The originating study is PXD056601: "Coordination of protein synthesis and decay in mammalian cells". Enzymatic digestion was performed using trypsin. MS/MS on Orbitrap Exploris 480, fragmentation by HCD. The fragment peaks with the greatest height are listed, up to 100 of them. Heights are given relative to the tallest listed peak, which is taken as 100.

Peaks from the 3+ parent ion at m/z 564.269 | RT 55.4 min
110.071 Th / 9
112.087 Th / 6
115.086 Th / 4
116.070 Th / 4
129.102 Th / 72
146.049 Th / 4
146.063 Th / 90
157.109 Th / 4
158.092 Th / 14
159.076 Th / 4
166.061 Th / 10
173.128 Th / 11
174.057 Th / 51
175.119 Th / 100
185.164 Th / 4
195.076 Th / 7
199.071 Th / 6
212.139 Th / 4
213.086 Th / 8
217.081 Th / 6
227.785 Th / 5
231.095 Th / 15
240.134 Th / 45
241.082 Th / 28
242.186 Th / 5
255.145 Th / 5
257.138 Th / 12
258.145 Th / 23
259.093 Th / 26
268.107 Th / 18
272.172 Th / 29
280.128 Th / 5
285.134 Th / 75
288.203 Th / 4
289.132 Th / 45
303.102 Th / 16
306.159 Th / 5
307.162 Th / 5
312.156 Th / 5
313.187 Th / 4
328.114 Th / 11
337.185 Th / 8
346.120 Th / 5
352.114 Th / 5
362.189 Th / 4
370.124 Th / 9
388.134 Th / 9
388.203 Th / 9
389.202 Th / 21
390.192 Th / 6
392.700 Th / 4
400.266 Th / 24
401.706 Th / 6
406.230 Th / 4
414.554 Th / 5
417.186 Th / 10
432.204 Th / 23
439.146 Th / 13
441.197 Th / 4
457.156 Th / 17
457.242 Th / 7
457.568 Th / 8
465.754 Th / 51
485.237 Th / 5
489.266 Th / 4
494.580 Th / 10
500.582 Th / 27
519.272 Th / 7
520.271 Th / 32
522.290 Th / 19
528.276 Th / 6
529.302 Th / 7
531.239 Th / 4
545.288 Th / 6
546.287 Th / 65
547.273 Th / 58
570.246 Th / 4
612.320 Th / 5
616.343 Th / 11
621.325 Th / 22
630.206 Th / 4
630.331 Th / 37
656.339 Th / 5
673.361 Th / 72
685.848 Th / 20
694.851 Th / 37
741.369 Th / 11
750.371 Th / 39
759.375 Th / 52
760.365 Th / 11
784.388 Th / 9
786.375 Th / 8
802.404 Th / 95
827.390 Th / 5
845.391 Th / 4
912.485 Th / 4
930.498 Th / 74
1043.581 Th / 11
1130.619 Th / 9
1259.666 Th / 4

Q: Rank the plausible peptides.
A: [+42.0106]-MEEESIKEGSEKPR (99%)

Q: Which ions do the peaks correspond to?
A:
112.087 imm. R-NH3
146.063 a1
157.109 y1-H2O
158.092 y1-NH3
174.057 b1
175.119 y1
199.071 int(ES-H2O)
217.081 int(ES)
231.095 int(EE-CO)
240.134 int(KE-H2O)
241.082 int(EE-H2O)
242.186 int(IK)
255.145 y2-NH3
258.145 int(KE)
259.093 int(EE)
272.172 y2
303.102 b2
337.185 y6 2+
370.124 int(EEE-H2O)
388.134 int(EEE)
392.700 y7-H2O 2+
400.266 y3
401.706 y7 2+
457.242 y8-NH3 2+
465.754 y8 2+
522.290 y9 2+
529.302 y4
616.343 y5
621.325 y11-H2O 2+
630.206 b5-H2O
630.331 y11 2+
656.339 y6-NH3
673.361 y6
685.848 y12-H2O 2+
694.851 y12 2+
750.371 y13-H2O 2+
759.375 y13 2+
784.388 y7-H2O
802.404 y7
912.485 y8-H2O
930.498 y8
1043.581 y9
1130.619 y10
1259.666 y11

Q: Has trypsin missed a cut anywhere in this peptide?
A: 1 left uncut: after K7.

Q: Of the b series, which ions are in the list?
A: b1 and b2.

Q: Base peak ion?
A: The peak at m/z 175.119 is assigned to y1, which represents the last residue (R), charge 1+.

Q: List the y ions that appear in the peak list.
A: y1, y2, y3, y4, y5, y6, y7, y8, y9, y10, y11, y12 and y13.